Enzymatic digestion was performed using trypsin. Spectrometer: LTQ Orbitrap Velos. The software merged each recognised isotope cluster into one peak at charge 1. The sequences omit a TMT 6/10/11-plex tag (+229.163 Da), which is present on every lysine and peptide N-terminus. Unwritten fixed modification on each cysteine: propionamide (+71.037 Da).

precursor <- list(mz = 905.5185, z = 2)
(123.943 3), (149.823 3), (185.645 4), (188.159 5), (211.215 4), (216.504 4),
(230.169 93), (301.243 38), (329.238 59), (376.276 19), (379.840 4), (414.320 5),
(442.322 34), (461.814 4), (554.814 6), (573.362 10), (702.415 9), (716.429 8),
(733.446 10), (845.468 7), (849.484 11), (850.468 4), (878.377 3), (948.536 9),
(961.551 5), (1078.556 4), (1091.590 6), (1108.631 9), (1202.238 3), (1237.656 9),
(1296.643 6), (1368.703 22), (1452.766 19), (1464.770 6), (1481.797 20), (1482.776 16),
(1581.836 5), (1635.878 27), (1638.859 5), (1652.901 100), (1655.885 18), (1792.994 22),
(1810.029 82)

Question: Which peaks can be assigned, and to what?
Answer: 230.169 is intact tag, 301.243 is a1, 329.238 is b1, 376.276 is y1, 414.320 is a2, 442.322 is b2, 554.814 is y7^2, 573.362 is b3, 702.415 is b4, 716.429 is y4-17, 733.446 is y4, 845.468 is y5-17, 849.484 is b5, 948.536 is b6, 961.551 is y6, 1091.590 is y7-17, 1108.631 is y7, 1237.656 is y8, 1368.703 is y9, 1464.770 is y10-17, 1481.797 is y10, 1810.029 is p

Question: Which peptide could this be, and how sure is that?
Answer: VLMEFVENSRK
Probability: 99%

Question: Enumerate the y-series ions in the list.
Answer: y1, y4, y6, y7, y8, y9 and y10.

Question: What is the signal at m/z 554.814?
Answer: m/z 554.814 is assigned as y7^2, that is, the last 7 residues (FVENSRK), charge 2+.